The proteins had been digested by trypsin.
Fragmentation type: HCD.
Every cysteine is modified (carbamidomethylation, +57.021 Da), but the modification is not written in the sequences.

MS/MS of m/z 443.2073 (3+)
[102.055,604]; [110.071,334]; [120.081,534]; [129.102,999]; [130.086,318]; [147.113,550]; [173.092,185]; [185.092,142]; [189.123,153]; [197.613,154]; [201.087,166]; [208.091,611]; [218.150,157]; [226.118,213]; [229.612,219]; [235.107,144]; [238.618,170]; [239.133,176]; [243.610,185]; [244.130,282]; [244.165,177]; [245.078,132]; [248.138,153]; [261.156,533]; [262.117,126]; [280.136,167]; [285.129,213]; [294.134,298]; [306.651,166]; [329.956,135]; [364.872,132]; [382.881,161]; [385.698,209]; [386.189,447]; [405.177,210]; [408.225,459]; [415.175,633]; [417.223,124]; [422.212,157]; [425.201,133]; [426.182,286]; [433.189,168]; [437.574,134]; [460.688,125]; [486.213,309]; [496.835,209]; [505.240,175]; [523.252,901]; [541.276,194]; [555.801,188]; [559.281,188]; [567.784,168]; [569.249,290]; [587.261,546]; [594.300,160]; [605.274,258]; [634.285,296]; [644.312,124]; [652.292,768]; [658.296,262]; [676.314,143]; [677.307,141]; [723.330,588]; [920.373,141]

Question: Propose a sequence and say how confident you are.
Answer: EM(+15.99)RATAEDFNK
How sure: 90%

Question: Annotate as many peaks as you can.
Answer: a1 (102.055), F immonium (120.081), y1-H2O (129.102), y1-NH3 (130.086), y1 (147.113), AT internal (173.092), AE internal (201.087), b3-H2O++ (208.091), b4-H2O++ (243.610), y2-NH3 (244.130), ED internal (245.078), y2 (261.156), FN internal (262.117), b5-H2O++ (294.134), y3 (408.225), b3-H2O (415.175), b3 (433.189), b8++ (460.688), b4-H2O (486.213), y4-H2O (505.240), y4 (523.252), b5-CH4SO (541.276), b5-H2O (587.261), b5 (605.274), y5-H2O (634.285), y5 (652.292), b6-H2O (658.296), b6 (676.314), y6 (723.330), b8 (920.373)

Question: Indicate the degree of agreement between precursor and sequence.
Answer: The error is +9.5 ppm relative to the theoretical m/z of 443.2031.

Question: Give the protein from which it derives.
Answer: Engulfment and cell motility protein 2 (ELMO2, Q96JJ3), residues 462 to 472.